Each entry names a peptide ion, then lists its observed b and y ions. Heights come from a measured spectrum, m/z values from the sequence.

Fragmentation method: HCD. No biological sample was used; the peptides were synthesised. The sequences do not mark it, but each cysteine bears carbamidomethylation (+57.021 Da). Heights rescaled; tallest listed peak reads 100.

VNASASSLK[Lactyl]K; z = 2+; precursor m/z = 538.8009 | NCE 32
147.113 12 y1
214.119 100 b2
285.156 22 b3
347.229 30 y2
353.211 1 y6^2+
432.245 1 y8^2+
443.225 4 b5
460.313 6 y3
465.748 2 b9^2+
489.267 5 y9^2+
547.345 17 y4
634.377 39 y5
705.414 52 y6
730.373 1 b8
792.446 67 y7
863.483 78 y8
930.489 2 b9
977.526 23 y9

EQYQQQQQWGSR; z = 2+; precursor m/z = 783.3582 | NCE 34
175.119 26 y1
258.108 51 b2
262.151 14 y2
319.172 68 y3
421.172 5 b3
445.217 2 y7^2+
505.252 62 y4
549.230 3 b4
633.310 42 y5
761.369 61 y6
805.348 3 b6
889.427 67 y7
933.406 3 b7
1017.486 100 y8
1145.545 64 y9
1308.608 66 y10

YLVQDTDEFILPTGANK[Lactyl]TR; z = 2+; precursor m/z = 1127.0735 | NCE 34
175.119 9 y1
276.167 2 y2
277.155 24 b2
376.223 4 b3
476.283 4 y3
504.282 1 b4
590.326 5 y4
619.309 2 b5
661.363 2 y5
718.384 6 y6
819.432 3 y7
835.383 1 b7
916.485 100 y8
964.426 2 b8
1029.569 51 y9
1111.494 2 b9
1142.653 21 y10
1289.721 15 y11
1418.764 7 y12
1533.791 8 y13
1535.763 3 b13
1634.838 6 y14
1749.865 7 y15
1877.924 1 y16

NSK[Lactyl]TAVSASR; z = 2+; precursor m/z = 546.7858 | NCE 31
175.119 21 y1
202.082 13 b2
262.151 8 y2
333.188 8 y3
337.179 1 b6^2+
402.198 31 b3
416.214 1 b8^2+
420.220 41 y4
446.248 9 y8^2+
489.764 3 y9^2+
503.246 14 b4
519.289 29 y5
574.283 1 b5
590.326 50 y6
673.352 6 b6
691.373 100 y7
760.384 1 b7
831.421 1 b8
891.489 23 y8
918.453 1 b9
978.521 3 y9

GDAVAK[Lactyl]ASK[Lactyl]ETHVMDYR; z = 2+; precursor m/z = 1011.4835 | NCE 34
173.056 4 b2
175.119 11 y1
244.093 43 b3
338.182 100 y2
343.161 14 b4
414.198 11 b5
453.209 10 y3
584.250 16 y4
614.314 6 b6
625.795 1 y9^2+
683.318 12 y5
685.352 4 b7
704.830 2 y11^2+
772.384 1 b8
804.888 6 y12^2+
820.377 13 y6
840.406 2 y13^2+
921.425 19 y7
1050.467 18 y8
1250.583 14 y9
1337.615 45 y10
1339.649 14 b12
1408.653 52 y11
1438.717 3 b13
1608.769 15 y12
1679.806 18 y13
1684.785 5 b15

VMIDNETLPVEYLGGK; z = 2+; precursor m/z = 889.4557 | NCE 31
147.113 39 y1
204.134 14 y2
231.116 88 b2
261.156 58 y3
374.240 22 y4
459.227 8 b4
488.279 1 y9^2+
537.303 21 y5
573.270 7 b5
603.324 7 y11^2+
666.346 21 y6
765.414 7 y7
803.360 3 b7
862.467 100 y8
916.444 1 b8
975.551 19 y9
1076.599 25 y10
1205.641 6 y11
1319.684 6 y12
1434.711 12 y13
1547.795 2 y14
1678.836 1 y15

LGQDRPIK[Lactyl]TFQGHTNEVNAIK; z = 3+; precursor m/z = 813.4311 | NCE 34
147.113 100 y1
171.113 9 b2
260.197 38 y2
299.171 8 b3
331.234 24 y3
445.277 15 y4
513.272 18 y9^2+
541.304 13 b9^2+
544.345 14 y5
570.299 15 b5
780.436 30 b7
787.431 21 y7
826.431 15 b14^2+
883.453 16 b15^2+
888.479 29 y8
947.974 73 b16^2+
980.552 25 b8
997.508 30 b17^2+
1025.537 13 y9
1054.530 61 b18^2+
1082.559 42 y10
1090.048 37 b19^2+
1210.617 9 y11
1228.668 18 b10
1356.727 26 b11
1413.749 34 b12
1550.807 11 b13

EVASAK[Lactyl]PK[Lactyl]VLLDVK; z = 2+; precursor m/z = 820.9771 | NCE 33
147.113 10 y1
229.118 20 b2
246.181 13 y2
300.155 7 b3
361.208 7 y3
387.187 4 b4
458.225 2 b5
474.292 7 y4
492.310 11 y8^2+
587.376 14 y5
592.368 7 y9^2+
658.341 2 b6
686.445 7 y6
886.561 3 y7
983.614 100 y8
1183.730 20 y9
1254.767 10 y10
1341.799 10 y11
1412.836 7 y12

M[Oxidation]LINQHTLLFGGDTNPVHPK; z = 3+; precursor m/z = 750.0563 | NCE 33
147.113 13 y1
244.166 60 y2
261.127 34 b2
374.211 40 b3
377.189 10 b6^2+
381.224 57 y3
427.713 52 b7^2+
484.255 23 b8^2+
511.257 7 y10^2+
577.346 70 y5
584.791 9 y11^2+
691.389 14 y6
753.371 9 b6
792.436 24 y7
854.419 21 b7
907.463 12 y8
964.485 27 y9
967.503 50 b8
994.521 13 y18^2+
1021.506 100 y10
1080.587 32 b9
1168.575 59 y11
1227.655 9 b10
1281.659 27 y12
1394.743 9 y13

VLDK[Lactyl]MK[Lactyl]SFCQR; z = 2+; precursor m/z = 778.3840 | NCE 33
175.119 100 y1
213.160 89 b2
303.178 45 y2
328.187 36 b3
430.233 15 b6^2+
528.303 39 b4
659.343 19 b5

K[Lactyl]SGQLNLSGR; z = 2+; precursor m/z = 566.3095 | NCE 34
175.119 46 y1
232.140 8 y2
288.155 26 b2
319.172 24 y3
345.177 10 b3
432.257 20 y4
473.235 8 b4
546.299 34 y5
586.320 2 b5
659.383 43 y6
787.442 11 y7
844.464 100 y8
931.496 88 y9

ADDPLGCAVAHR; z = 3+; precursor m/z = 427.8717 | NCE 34
175.119 77 y1
187.071 33 b2
192.111 3 y3^2+
241.645 3 y4^2+
302.098 9 b3
312.178 14 y2
357.179 6 y6^2+
383.215 35 y3
385.690 9 y7^2+
399.151 2 b4
442.232 8 y8^2+
482.283 22 y4
490.758 11 y9^2+
553.320 30 y5
554.248 4 b11^2+
713.351 22 y6
770.373 100 y7
883.457 34 y8
980.509 2 y9

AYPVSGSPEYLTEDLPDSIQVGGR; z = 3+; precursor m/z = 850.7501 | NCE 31
145.085 6 y3^2+
232.140 2 y2
235.108 9 b2
289.162 15 y3
332.160 9 b3
388.230 9 y4
464.746 30 y9^2+
516.289 21 y5
521.288 2 y10^2+
575.282 4 b6
629.373 6 y6
643.323 1 y12^2+
662.314 3 b7
716.405 16 y7
750.389 2 y14^2+
831.432 5 y8
888.410 5 b9
928.485 100 y9
1016.995 2 y19^2+
1041.569 8 y10
1051.473 7 b10
1156.596 8 y11
1164.557 5 b11
1265.605 1 b12
1285.638 3 y12
1386.686 6 y13
1394.647 1 b13
1499.770 2 y14
1509.674 1 b14
1622.758 1 b15

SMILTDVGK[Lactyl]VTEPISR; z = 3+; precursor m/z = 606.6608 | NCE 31
175.119 24 y1
219.080 66 b2
236.648 13 y4^2+
262.151 13 y2
332.164 34 b3
375.235 2 y3
472.288 88 y4
529.796 1 y9^2+
546.296 2 b5
601.330 20 y5
609.326 3 b11^2+
636.843 1 y11^2+
661.323 10 b6
687.367 1 y12^2+
702.378 100 y6
760.391 14 b7
800.451 1 y14^2+
801.446 56 y7
817.412 3 b8
1017.529 3 b9
1058.584 19 y9
1157.652 2 y10
1373.727 1 y12
1486.811 2 y13